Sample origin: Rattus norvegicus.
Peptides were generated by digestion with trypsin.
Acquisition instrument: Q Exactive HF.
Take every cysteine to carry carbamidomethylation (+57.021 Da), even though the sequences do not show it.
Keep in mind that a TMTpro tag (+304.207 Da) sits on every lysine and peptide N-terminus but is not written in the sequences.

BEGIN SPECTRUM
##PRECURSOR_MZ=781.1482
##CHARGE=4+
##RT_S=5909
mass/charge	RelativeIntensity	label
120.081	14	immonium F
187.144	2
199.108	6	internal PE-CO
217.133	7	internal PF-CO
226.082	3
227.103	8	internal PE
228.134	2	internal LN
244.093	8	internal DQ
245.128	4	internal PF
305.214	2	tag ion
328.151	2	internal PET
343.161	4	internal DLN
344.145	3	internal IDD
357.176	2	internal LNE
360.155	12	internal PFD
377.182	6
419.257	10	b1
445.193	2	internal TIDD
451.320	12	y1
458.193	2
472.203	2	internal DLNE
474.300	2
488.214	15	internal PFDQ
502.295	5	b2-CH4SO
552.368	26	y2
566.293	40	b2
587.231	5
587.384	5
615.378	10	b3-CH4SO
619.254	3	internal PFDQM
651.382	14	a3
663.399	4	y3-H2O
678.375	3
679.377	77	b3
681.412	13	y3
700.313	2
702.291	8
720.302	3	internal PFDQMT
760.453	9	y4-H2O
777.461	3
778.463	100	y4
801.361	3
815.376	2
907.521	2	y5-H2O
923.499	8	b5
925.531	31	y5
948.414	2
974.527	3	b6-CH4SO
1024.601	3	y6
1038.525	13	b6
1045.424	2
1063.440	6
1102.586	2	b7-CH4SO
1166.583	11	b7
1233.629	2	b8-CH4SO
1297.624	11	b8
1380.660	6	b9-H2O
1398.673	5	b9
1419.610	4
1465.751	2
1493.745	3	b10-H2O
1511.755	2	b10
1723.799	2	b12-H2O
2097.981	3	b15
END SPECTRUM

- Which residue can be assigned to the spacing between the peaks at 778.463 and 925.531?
  The two peaks differ by 147.068; this matches phenylalanine (F), residue mass 147.068.

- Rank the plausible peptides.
  NM(ox)IPFDQMTIDDLNEVFPETK [99%]

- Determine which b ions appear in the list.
  b1, b2, b3, b5, b6, b7, b8, b9, b10 and b15.

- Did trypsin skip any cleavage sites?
  None were missed.